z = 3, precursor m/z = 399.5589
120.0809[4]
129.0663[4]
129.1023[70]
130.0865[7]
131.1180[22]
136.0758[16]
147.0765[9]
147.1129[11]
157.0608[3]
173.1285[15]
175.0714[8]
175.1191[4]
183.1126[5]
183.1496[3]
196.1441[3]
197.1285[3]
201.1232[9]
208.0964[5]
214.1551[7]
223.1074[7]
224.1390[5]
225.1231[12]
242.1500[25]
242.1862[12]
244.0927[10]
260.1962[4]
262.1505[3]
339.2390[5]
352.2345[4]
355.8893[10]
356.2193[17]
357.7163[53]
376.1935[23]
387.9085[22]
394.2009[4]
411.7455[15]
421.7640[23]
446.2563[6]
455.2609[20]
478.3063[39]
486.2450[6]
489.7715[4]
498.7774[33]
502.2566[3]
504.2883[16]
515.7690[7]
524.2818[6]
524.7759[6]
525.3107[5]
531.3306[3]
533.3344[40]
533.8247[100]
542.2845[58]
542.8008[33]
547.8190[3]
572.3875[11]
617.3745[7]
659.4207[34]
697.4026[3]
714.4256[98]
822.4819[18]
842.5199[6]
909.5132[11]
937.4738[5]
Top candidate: ISSSYSGRVLK
Match probability: 0.99
Modifications: none
Explained intensity: 29%
Cleavages seen: 7 of 10
Order taken from the database: I1-S2, G7-V9
Matched peaks: y1-H2O at 129.1023; y1-NH3 at 130.0865; imm(Y) at 136.0758; y1 at 147.1129; a2 at 173.1285; b2-H2O at 183.1126; b2 at 201.1232; y2-H2O at 242.1862; y2 at 260.1962; y7²⁺ at 411.7455; y8-H2O²⁺ at 446.2563; y8²⁺ at 455.2609; y9-H2O²⁺ at 489.7715; y9²⁺ at 498.7774; y5 at 572.3875; y6 at 659.4207; y7 at 822.4819; y8 at 909.5132; b9 at 937.4738

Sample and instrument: The data were collected using HCD fragmentation. The peptides are synthetic standards.